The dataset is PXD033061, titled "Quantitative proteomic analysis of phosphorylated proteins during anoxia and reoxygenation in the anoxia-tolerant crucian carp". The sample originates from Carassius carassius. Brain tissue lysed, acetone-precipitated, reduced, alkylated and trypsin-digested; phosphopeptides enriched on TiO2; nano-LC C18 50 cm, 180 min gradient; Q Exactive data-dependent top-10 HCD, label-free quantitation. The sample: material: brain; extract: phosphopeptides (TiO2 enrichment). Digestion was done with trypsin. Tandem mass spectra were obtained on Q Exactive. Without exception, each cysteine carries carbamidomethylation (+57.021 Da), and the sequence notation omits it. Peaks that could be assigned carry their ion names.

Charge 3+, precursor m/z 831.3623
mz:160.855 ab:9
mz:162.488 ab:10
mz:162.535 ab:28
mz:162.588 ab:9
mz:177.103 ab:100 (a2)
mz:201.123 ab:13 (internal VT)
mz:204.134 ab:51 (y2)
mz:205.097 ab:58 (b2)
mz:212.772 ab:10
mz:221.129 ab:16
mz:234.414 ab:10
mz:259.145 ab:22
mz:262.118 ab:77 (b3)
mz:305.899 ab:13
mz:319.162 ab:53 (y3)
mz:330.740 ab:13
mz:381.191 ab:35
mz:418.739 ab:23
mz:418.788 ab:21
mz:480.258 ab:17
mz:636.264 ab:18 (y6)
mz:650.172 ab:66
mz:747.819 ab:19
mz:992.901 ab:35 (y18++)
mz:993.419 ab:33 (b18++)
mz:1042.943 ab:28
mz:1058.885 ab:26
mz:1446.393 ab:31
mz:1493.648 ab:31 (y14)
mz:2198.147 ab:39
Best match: GFGFVTFENPEDAKDAMEGMN[+0.9840]GK
Chance of being right: 90%
PTMs: deamidation on N21
Molecular formula: C108H158N26O38S2
Theoretical neutral mass: 2491.0672 Da
Intensity explained: 51%
Observed mass: 2491.065 Da